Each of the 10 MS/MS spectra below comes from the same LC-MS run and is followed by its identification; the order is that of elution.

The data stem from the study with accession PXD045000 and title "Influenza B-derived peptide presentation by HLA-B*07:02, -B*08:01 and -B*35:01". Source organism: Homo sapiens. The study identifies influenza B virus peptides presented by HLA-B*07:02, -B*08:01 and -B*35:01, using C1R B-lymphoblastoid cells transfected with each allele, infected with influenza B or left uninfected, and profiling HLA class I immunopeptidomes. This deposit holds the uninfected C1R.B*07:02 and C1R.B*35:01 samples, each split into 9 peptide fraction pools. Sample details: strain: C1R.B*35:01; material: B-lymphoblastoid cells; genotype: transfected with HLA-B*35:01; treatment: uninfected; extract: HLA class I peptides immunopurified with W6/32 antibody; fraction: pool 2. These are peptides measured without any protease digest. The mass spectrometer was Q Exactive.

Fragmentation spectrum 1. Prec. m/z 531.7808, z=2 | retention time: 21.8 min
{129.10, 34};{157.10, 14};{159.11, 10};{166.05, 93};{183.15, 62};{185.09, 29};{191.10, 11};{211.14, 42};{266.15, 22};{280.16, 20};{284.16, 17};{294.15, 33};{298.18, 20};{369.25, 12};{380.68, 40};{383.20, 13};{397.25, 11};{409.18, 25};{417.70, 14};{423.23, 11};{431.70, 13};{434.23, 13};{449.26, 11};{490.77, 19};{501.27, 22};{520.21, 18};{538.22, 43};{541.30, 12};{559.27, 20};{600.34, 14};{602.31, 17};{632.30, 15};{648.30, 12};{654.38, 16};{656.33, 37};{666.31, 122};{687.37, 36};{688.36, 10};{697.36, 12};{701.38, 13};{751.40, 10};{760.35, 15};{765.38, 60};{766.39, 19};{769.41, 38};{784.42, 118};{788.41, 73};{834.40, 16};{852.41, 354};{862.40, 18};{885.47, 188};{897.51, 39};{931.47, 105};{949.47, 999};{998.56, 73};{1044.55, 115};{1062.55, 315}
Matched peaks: {"internal PS-CO": 157.10, "y1": 166.05, "a2": 183.15, "internal PS": 185.09, "b2": 211.14, "internal PSV-H2O": 266.15, "b3-H2O": 280.16, "internal PSV": 284.16, "y2": 294.15, "b3": 298.18, "a4": 369.25, "y6²⁺": 383.20, "b4": 397.25, "y3": 409.18, "y7-H2O²⁺": 417.70, "b8²⁺": 449.26, "internal KEDK": 501.27, "y4-H2O": 520.21, "y4": 538.22, "internal PSVKE": 541.30, "y5-CH4SO": 602.31, "y5-H2O": 648.30, "b6": 654.38, "internal PSVKED": 656.33, "y5": 666.31, "y6-CH4SO": 701.38, "b7-H2O": 751.40, "y6": 765.38, "b7": 769.41, "y7-CH4SO": 788.41, "y7-H2O": 834.40, "y7": 852.41, "y8-CH4SO": 885.47, "b8": 897.51, "y8": 949.47, "prec": 1062.55}
Shortlist:
1) LPSVKEDKM(+15.99) (0.99)
Precursor error: +4.1 ppm | Share of listed intensity explained: 80% | From protein: Exostosin-like 2 (EXTL2, Q9UBQ6) | Protein positions: 40-48 | Observed mass: 1061.547 Da | Order not shown by the fragments: none

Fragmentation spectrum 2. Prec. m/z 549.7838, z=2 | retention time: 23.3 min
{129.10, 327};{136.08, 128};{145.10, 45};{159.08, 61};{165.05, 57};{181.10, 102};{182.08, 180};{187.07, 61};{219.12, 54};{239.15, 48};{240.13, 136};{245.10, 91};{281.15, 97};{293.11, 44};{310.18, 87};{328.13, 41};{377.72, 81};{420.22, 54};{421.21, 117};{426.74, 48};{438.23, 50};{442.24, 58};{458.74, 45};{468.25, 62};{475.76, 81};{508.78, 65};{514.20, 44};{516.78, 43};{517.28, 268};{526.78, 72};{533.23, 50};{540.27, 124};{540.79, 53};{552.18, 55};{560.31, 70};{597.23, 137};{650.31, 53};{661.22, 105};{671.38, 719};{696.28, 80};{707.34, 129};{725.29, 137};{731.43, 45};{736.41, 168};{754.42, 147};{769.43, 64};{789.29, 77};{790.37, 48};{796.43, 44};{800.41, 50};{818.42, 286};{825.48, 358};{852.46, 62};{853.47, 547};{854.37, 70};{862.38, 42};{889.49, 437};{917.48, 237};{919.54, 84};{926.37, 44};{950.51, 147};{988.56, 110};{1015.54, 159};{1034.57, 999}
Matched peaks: {"immonium Y": 136.08, "a2": 159.08, "y1": 182.08, "b2": 187.07, "y2": 281.15, "b4": 442.24, "b6": 671.38, "b7-CH4SO": 754.42, "b7-H2O": 800.41, "b7": 818.42, "a8": 889.49, "b8": 917.48, "y8-CH4SO": 919.54}
Shortlist:
1) DAVRTKM(+15.99)VY (0.90)
Precursor error: -0.8 ppm | Share of listed intensity explained: 30% | From protein: Eukaryotic translation initiation factor 3 subunit M (EIF3M, Q7L2H7) | Protein positions: 314-322 | Observed mass: 1097.553 Da | Order not shown by the fragments: D1-A2, V3-R4, T5-K6

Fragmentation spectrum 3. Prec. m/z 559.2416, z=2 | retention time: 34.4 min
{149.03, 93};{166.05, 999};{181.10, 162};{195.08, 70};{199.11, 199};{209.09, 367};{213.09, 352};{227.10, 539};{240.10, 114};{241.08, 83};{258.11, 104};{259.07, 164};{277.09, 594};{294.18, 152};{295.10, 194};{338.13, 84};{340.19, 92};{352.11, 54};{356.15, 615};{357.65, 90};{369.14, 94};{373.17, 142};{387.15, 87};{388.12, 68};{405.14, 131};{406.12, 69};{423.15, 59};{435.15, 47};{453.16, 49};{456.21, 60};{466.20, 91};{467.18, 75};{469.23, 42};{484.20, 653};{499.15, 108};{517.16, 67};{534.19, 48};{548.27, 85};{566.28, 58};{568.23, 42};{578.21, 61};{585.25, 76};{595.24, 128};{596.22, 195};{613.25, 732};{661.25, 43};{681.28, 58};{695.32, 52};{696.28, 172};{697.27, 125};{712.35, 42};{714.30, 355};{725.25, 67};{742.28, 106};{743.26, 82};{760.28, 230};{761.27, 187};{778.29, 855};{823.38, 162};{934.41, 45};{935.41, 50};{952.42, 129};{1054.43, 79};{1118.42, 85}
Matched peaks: {"y1": 166.05, "a2": 199.11, "b2-H2O": 209.09, "b2": 227.10, "internal EQ-H2O": 240.10, "internal EQ": 258.11, "y2-H2O": 277.09, "y2": 295.10, "internal PEE-H2O": 338.13, "b3": 340.19, "internal PEE": 356.15, "internal EEQ-H2O": 369.14, "internal EEQ": 387.15, "y3-H2O": 405.14, "y3-NH3": 406.12, "y3": 423.15, "internal IPEE": 469.23, "internal PEEQ": 484.20, "y4-H2O": 534.19, "b5-H2O": 548.27, "b5": 566.28, "internal PEEQE": 613.25, "b6": 695.32, "y6-CH4SO": 714.30, "y6-H2O": 760.28, "y6-NH3": 761.27, "y6": 778.29, "b7": 823.38, "b8-H2O": 934.41, "b8-NH3": 935.41, "b8": 952.42}
Shortlist:
1) EPIPEEQEM(+15.99) (0.99)
Precursor error: +3.7 ppm | Share of listed intensity explained: 71% | From protein: GRB10-interacting GYF protein 2 (GIGYF2, Q6Y7W6) | Protein positions: 315-323 | Observed mass: 1116.469 Da | Order not shown by the fragments: E1-P2, P4-E5

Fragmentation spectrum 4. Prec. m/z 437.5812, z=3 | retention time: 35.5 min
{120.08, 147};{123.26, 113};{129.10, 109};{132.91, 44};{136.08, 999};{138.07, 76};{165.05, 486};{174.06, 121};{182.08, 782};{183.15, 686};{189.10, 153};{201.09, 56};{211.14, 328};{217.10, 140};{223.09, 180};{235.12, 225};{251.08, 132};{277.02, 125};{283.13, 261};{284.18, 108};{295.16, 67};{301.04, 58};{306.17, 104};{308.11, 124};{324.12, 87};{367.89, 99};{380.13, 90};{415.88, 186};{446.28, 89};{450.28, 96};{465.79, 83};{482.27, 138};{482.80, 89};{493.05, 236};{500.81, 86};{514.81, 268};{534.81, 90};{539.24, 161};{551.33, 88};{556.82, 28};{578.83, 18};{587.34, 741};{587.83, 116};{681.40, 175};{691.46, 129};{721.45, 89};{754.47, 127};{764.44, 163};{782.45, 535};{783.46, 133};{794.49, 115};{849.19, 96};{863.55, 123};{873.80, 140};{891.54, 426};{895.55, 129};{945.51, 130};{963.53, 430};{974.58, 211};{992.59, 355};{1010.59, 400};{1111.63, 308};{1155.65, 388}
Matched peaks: {"immonium Y": 136.08, "y1": 182.08, "internal PL-CO": 183.15, "internal AE": 201.09, "internal PL": 211.14, "b2": 235.12, "y2": 283.13, "b8²⁺": 450.28, "y8²⁺": 482.27, "b9²⁺": 514.81, "b10-NH3²⁺": 556.82, "y10-NH3²⁺": 578.83, "y10²⁺": 587.34, "internal PRVKAE": 681.40, "internal PLPRVK": 691.46, "y8-H2O": 945.51, "y8": 963.53, "b9-H2O": 1010.59, "b10-H2O": 1111.63, "y10-H2O": 1155.65}
Shortlist:
1) HPLPRVKAETY (0.99)
Precursor error: +5.7 ppm | Share of listed intensity explained: 51% | From protein: Rotatin (RTTN, Q86VV8) | Protein positions: 625-635 | Observed mass: 1309.722 Da | Order not shown by the fragments: P4-A8

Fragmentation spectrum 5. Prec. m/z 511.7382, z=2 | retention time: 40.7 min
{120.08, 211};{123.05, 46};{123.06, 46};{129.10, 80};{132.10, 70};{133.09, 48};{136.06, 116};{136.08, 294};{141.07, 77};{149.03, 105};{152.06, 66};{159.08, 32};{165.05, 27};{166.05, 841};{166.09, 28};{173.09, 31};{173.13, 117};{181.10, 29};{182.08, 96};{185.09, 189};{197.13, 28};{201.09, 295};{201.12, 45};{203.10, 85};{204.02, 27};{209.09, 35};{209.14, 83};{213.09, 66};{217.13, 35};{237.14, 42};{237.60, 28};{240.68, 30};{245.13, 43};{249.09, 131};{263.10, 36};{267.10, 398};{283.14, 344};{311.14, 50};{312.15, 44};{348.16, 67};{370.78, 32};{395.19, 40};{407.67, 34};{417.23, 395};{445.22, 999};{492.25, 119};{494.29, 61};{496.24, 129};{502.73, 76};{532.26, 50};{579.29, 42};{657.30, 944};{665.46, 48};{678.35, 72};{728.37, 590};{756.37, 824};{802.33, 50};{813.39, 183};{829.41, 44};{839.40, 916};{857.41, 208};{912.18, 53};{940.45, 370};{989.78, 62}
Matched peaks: {"y1": 166.05, "internal VT-CO": 173.13, "a2": 181.10, "internal PD-CO": 185.09, "internal PV": 197.13, "internal VT": 201.12, "y2-CH4SO": 203.10, "b2": 209.09, "internal VH-CO": 209.14, "internal PD": 213.09, "internal VH": 237.14, "y2-H2O": 249.09, "y2": 267.10, "internal PDV": 312.15, "y3-H2O": 348.16, "a4": 417.23, "b4": 445.22, "prec-H2O²⁺": 502.73, "b6": 657.30, "a7": 728.37, "b7": 756.37, "b8-H2O": 839.40, "b8": 857.41}
Shortlist:
1) (-17.03)-QPVHPDVTM(+15.99) (0.99)
Precursor error: +7.8 ppm | Share of listed intensity explained: 66% | From protein: E3 SUMO-protein ligase PIAS3 (PIAS3, Q9Y6X2) | Protein positions: 121-129 | Observed mass: 1021.462 Da | Order not shown by the fragments: Q1-P2, V3-H4, P5-D6

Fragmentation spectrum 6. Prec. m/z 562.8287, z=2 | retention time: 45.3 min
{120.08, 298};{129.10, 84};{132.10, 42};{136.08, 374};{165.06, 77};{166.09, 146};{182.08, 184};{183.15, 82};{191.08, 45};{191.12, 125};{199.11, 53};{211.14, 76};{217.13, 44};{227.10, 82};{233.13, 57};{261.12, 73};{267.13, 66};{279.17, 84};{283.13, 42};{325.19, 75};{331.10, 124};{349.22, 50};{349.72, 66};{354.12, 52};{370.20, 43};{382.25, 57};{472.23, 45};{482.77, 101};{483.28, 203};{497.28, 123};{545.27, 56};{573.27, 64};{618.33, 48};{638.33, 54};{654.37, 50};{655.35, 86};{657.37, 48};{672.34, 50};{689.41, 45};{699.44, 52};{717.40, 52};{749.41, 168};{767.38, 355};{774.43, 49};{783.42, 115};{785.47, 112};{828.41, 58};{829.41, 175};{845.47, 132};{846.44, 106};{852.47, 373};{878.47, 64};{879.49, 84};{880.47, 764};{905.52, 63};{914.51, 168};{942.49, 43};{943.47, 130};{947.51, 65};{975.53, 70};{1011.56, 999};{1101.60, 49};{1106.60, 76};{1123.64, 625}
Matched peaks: {"y1": 132.10, "a2": 183.15, "b2": 211.14, "y3": 382.25, "b8²⁺": 497.28, "y5": 657.37, "internal PEKFQH": 767.38, "y6": 785.47, "a7": 852.47, "b7": 880.47, "y7": 914.51, "y8": 1011.56}
Shortlist:
1) IPEKFQHIL (0.99)
Precursor error: +3.4 ppm | Share of listed intensity explained: 38% | From protein: Small ribosomal subunit protein uS13 (RPS18, P62269) | Protein positions: 5-13 | Observed mass: 1123.643 Da | Order not shown by the fragments: F5-Q6

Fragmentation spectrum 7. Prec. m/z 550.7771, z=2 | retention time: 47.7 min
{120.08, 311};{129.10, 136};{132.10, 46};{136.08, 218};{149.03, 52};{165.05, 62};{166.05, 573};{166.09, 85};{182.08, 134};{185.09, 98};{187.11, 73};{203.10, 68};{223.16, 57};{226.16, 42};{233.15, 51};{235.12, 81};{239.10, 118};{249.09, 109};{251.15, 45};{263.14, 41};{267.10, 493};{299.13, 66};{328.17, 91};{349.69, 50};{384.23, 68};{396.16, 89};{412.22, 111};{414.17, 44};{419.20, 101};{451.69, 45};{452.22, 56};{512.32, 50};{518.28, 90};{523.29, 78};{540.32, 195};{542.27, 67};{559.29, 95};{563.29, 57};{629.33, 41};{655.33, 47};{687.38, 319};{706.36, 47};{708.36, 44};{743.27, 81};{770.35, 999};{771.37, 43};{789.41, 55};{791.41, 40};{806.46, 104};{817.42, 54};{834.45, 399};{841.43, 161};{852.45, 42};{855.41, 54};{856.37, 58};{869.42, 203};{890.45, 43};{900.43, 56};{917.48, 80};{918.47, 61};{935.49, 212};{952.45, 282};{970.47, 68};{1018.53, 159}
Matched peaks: {"y1": 166.05, "internal PS": 185.09, "y2-CH4SO": 203.10, "b2": 226.16, "y2-H2O": 249.09, "y2": 267.10, "internal PSN": 299.13, "y3-H2O": 396.16, "internal PSNI": 412.22, "y3": 414.17, "a5": 512.32, "b5-NH3": 523.29, "b5": 540.32, "prec-NH3²⁺": 542.27, "internal PSNIF": 559.29, "b6": 687.38, "internal PSNIFF": 706.36, "y6-H2O": 770.35, "a7": 806.46, "b7-NH3": 817.42, "b7": 834.45, "b8-H2O": 917.48, "b8-NH3": 918.47, "b8": 935.49}
Shortlist:
1) KPSNIFFTM(+15.99) (0.99)
Precursor error: +2.2 ppm | Share of listed intensity explained: 56% | From protein: Eukaryotic translation initiation factor 2-alpha kinase 3 (EIF2AK3, Q9NZJ5) | Protein positions: 939-947 | Observed mass: 1099.540 Da | Order not shown by the fragments: K1-P2, S3-I5

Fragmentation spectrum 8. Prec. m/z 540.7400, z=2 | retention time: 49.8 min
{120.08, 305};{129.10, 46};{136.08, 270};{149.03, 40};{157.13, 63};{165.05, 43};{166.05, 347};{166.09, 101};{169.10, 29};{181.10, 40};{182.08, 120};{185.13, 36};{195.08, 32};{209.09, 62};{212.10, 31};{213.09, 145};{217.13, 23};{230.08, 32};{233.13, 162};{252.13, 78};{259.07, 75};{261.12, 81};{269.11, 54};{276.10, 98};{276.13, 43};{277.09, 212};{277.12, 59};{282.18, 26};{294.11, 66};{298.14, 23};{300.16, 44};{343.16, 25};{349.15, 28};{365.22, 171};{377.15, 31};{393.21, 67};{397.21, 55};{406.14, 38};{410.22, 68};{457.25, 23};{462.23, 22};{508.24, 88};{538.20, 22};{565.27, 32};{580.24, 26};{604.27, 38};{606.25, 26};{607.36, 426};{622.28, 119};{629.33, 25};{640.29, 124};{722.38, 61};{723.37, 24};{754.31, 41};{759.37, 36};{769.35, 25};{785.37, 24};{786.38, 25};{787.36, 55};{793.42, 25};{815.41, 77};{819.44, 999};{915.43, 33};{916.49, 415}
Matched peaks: {"y1": 166.05, "b2-H2O": 209.09, "internal DGG": 230.08, "y2-H2O": 276.10, "y2-NH3": 277.09, "internal PAL": 282.18, "y2": 294.11, "b3": 298.14, "internal ALD": 300.16, "internal LDGG": 343.16, "internal DGGF": 377.15, "b4-H2O": 393.21, "internal PALD": 397.21, "b5-H2O": 508.24, "y5-NH3": 538.20, "b6-H2O": 565.27, "y6-CH4SO": 606.25, "b7-H2O": 622.28, "b7": 640.29, "a8": 759.37, "b8-H2O": 769.35, "b8": 787.36, "b9": 915.43}
Shortlist:
1) EPALDGGFQM(+15.99) (0.90)
Precursor error: +5.6 ppm | Share of listed intensity explained: 27% | From protein: EP300-interacting inhibitor of differentiation 1 (EID1, Q9Y6B2) | Protein positions: 140-149 | Observed mass: 1079.465 Da | Order not shown by the fragments: E1-A3, L4-G7

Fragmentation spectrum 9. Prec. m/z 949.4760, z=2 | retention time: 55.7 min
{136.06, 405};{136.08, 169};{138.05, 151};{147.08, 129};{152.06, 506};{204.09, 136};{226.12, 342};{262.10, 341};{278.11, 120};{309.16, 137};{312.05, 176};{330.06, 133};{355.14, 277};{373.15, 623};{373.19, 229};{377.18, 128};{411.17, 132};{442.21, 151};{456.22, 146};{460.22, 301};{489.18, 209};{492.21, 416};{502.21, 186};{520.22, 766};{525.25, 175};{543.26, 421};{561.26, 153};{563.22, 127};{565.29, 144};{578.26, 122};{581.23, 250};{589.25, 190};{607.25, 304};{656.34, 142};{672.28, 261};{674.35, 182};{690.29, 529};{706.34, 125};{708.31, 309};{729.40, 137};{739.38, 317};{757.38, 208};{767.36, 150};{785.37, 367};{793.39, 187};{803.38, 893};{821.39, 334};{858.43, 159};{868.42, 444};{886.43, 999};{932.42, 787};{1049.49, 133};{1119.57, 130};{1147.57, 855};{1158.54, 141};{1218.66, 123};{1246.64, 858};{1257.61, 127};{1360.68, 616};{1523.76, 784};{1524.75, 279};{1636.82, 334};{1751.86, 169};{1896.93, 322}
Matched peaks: {"immonium Y": 136.08, "y1": 147.08, "y2": 262.10, "internal VNY": 377.18, "b10-H2O²⁺": 565.29, "b10": 1147.57, "b11": 1246.64, "b12": 1360.68, "b13": 1523.76, "b14": 1636.82, "b15": 1751.86}
Shortlist:
1) AVEFRQETSVVNYIDQ (0.90)
Precursor error: +8.3 ppm | Share of listed intensity explained: 23% | From protein: Proton-activated chloride channel (PACC1, Q9H813) | Protein positions: 255-270 | Observed mass: 1896.937 Da | Order not shown by the fragments: A1-V10

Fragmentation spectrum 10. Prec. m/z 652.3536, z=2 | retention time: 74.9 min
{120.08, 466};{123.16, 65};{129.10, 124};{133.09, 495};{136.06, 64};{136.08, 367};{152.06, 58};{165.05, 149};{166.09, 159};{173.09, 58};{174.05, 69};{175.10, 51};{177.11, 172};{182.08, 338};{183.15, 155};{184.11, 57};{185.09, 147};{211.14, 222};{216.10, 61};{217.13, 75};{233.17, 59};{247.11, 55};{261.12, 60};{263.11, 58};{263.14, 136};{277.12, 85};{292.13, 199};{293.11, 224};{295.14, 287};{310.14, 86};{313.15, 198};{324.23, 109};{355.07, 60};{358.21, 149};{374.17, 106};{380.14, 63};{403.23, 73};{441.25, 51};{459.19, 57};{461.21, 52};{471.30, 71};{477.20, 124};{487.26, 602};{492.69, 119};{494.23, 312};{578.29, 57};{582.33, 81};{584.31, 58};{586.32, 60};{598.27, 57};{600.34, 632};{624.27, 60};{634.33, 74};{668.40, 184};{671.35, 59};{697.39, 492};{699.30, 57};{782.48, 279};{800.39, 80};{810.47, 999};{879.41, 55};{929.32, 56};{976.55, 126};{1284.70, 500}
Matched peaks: {"immonium Y": 136.08, "y1": 182.08, "a2": 183.15, "internal PS": 185.09, "b2": 211.14, "internal SQ": 216.10, "internal FE": 277.12, "y2-H2O": 292.13, "y2-NH3": 293.11, "internal PSQ-H2O": 295.14, "y2": 310.14, "internal PSQ": 313.15, "b3": 324.23, "internal PIF": 358.21, "internal FEP": 374.17, "y3-NH3": 380.14, "b4": 471.30, "y4-NH3": 477.20, "internal PIFE": 487.26, "y4": 494.23, "b5-H2O": 582.33, "internal PIFEP": 584.31, "b5": 600.34, "b6": 697.39, "a7": 782.48, "b7": 810.47, "b9-H2O": 976.55}
Shortlist:
1) IPIFEPLPSQY (0.99)
Precursor error: +5.1 ppm | Share of listed intensity explained: 61% | From protein: Activating signal cointegrator 1 complex subunit 3 (ASCC3, Q8N3C0) | Protein positions: 1257-1267 | Observed mass: 1302.693 Da | Order not shown by the fragments: I1-P2, P8-S9